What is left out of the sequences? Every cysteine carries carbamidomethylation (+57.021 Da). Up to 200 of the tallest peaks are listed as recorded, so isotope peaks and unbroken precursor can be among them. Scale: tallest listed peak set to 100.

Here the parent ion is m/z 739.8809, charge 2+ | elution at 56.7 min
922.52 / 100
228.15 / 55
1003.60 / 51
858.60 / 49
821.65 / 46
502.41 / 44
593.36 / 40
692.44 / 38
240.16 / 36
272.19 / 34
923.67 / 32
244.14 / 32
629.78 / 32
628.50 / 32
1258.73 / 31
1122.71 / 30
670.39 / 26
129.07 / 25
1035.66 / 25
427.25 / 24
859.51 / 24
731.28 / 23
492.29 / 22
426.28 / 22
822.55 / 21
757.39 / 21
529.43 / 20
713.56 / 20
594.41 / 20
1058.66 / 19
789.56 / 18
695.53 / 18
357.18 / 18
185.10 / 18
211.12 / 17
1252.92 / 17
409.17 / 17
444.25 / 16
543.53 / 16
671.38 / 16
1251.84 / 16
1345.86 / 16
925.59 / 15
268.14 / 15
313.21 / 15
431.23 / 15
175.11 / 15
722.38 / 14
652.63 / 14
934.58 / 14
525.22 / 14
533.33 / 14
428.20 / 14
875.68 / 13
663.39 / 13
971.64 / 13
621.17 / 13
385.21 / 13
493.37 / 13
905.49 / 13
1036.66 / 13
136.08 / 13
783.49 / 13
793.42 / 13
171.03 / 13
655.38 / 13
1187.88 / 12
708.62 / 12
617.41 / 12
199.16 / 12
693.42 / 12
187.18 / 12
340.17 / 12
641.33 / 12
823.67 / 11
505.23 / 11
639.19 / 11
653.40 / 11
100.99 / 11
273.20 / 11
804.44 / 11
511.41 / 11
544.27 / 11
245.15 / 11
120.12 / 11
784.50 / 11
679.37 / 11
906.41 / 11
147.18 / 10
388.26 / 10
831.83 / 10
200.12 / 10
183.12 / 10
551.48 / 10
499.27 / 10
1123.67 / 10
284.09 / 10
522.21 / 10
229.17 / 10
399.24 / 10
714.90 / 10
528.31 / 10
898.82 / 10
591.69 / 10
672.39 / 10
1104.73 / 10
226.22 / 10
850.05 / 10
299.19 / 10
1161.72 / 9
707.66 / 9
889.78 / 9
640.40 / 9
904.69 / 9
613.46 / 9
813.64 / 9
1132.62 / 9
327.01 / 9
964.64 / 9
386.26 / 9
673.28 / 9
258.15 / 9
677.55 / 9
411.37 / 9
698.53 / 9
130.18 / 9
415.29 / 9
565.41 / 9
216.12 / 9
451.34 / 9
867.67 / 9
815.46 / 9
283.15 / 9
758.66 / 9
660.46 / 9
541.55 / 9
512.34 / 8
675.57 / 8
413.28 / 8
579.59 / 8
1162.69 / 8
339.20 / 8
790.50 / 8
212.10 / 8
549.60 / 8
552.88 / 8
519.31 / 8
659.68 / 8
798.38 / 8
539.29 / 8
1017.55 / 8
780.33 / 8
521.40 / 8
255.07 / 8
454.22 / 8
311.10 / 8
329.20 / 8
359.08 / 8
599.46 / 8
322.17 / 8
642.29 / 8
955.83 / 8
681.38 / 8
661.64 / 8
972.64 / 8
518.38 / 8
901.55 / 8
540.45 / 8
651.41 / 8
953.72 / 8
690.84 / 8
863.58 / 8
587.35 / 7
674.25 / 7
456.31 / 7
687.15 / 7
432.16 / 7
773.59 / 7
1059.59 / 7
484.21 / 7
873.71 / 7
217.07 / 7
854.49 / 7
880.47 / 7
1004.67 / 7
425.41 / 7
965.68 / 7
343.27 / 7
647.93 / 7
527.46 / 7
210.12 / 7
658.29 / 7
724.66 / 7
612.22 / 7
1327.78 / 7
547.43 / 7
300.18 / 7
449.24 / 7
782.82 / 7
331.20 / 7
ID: LNESLTEVTGIM(+15.99)R
Est. probability: 99%
Competing matches: -
Modifications: oxidation on M12
Monoisotopic mass: 1477.7446 Da
Protein match: Synaptobrevin family protein (TGME49_270070, S8F4J7)
Protein positions: 147-159
Organism: Toxoplasma gondii
Identified fragments: {"175.11": "y1", "322.17": "y2", "492.29": "y4", "593.36": "y5", "692.44": "y6", "821.65": "y7", "922.52": "y8", "1035.66": "y9", "518.38": "y9²⁺", "1122.71": "y10", "228.15": "b2", "357.18": "b3", "444.25": "b4", "658.29": "b6", "804.44": "y7-NH3", "905.49": "y8-NH3", "1017.55": "y9-H2O", "210.12": "b2-H2O", "211.12": "b2-NH3", "339.20": "b3-H2O", "340.17": "b3-NH3", "426.28": "b4-H2O", "427.25": "b4-NH3", "539.29": "b5-H2O", "641.33": "b6-NH3", "329.20": "a3", "594.41": "y5 13C", "693.42": "y6 13C", "822.55": "y7 13C", "923.67": "y8 13C", "1036.66": "y9 13C", "1123.67": "y10 13C"}

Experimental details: The sample was sourced from Toxoplasma gondii. Digestion enzyme: trypsin. Acquisition instrument: Orbitrap Eclipse. Low-resolution MS/MS; allow 0.5 m/z on fragment masses.